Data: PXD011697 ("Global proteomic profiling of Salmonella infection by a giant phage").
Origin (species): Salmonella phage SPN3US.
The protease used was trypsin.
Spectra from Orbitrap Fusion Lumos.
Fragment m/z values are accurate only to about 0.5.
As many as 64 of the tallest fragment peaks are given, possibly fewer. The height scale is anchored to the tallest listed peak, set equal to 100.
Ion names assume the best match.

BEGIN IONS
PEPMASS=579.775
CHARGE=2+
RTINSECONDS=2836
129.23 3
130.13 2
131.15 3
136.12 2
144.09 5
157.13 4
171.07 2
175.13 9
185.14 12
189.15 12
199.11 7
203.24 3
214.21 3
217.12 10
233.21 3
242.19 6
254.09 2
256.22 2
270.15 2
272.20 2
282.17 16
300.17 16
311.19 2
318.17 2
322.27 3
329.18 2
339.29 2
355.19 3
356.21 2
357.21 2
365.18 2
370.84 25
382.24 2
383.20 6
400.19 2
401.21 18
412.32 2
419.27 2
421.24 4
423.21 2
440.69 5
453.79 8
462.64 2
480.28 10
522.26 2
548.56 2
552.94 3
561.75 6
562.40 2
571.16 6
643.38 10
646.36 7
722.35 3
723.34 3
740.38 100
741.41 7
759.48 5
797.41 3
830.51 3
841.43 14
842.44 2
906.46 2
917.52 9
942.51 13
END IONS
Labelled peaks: 136.12 = immonium Y, 157.13 = y1-H2O, 175.13 = y1, 189.15 = a2, 199.11 = b2-H2O, 217.12 = b2, 300.17 = b3-H2O, 318.17 = b3, 370.84 = y6++, 401.21 = b4-H2O, 421.24 = y7++, 423.21 = y3, 480.28 = y4, 643.38 = y5, 722.35 = y6-H2O, 723.34 = y6-NH3, 740.38 = y6, 741.41 = y6 isotope, 841.43 = y7, 842.44 = y7 isotope, 942.51 = y8
Possible identities:
1) DTTTPYGTFR (99%)
Modified residues: none
Elemental formula: C51H75N13O18
Share of listed intensity explained: 62%
Cleavages seen: 7 of 9
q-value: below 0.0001
Stretches of unproven order: D1-T2, T8-F9